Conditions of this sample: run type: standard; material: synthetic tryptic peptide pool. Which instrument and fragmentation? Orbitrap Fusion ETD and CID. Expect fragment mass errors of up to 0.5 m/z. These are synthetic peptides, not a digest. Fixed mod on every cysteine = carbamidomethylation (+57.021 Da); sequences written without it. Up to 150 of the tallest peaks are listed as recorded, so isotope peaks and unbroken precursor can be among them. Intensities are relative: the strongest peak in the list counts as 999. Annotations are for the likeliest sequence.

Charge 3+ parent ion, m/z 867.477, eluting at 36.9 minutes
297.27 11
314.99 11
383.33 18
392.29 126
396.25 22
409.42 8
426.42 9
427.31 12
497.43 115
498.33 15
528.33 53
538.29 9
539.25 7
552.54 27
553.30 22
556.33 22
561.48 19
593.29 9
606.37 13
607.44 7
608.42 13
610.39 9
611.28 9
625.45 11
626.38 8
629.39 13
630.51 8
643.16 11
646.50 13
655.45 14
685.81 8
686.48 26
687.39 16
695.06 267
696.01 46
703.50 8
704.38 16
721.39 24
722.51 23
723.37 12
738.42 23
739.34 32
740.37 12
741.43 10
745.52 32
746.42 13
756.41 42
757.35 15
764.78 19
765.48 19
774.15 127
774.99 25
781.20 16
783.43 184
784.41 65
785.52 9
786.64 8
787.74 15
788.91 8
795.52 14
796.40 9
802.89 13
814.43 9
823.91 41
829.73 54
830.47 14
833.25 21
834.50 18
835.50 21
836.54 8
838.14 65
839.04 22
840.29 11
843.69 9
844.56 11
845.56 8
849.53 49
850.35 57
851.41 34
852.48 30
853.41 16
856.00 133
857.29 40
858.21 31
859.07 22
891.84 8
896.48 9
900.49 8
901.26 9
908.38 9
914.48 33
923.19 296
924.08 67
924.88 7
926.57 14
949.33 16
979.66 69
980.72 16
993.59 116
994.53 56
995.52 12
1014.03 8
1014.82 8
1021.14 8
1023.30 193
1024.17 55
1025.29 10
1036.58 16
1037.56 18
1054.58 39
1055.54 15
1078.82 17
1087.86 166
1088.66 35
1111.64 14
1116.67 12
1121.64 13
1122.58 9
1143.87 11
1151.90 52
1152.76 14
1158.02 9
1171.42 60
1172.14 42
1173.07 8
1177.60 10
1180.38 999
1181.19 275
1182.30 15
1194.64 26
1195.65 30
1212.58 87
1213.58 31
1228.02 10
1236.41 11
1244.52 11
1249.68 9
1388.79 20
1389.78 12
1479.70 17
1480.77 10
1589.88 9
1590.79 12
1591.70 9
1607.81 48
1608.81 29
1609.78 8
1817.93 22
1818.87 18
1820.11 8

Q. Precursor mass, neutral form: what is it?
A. Subtract 1.00728 from the m/z and multiply the result by 3: 2599.409 Da.

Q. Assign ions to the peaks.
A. y4 at 528.33, y6 at 686.48, y7 at 783.43, y7^2 at 392.29, y9 at 993.59, y13^2 at 695.06, y14^2 at 745.52, y15^2 at 774.15, y16^2 at 838.14, y18^2 at 923.19, y19^2 at 979.66, y20^2 at 1023.30, y21^2 at 1087.86, y22^2 at 1151.90, y23^2 at 1180.38, b5 at 556.33, b7 at 756.41, b10 at 1054.58, b12 at 1212.58, b16 at 1607.81, b18 at 1817.93, b7-18 at 738.42, b7-17 at 739.34, b12-18 at 1194.64, b12-17 at 1195.65, y9^2 or y14^3 at 497.43, y6 isotope at 687.39, b7-17 isotope at 740.37, b7 isotope at 757.35, y7 isotope at 784.41, y9 isotope at 994.53, b10 isotope at 1055.54, b12 isotope at 1213.58, b16 isotope at 1608.81, b18 isotope at 1818.87

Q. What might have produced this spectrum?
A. LQGQESILGQGTPGLQPLPGTPRQK, 99%

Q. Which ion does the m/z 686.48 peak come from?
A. m/z 686.48, ion y6, the last 6 residues (GTPRQK), charge 1+.

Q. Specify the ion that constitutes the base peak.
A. That's y23^2 at m/z 1180.38, in other words the last 23 residues (GQESILGQGTPGLQPLPGTPRQK), charge 2+.

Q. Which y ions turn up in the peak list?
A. y4, y6, y7, y9, y13, y14, y15, y16, y18, y19, y20, y21, y22 and y23.

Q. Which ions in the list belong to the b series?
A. b5, b7, b10, b12, b16 and b18.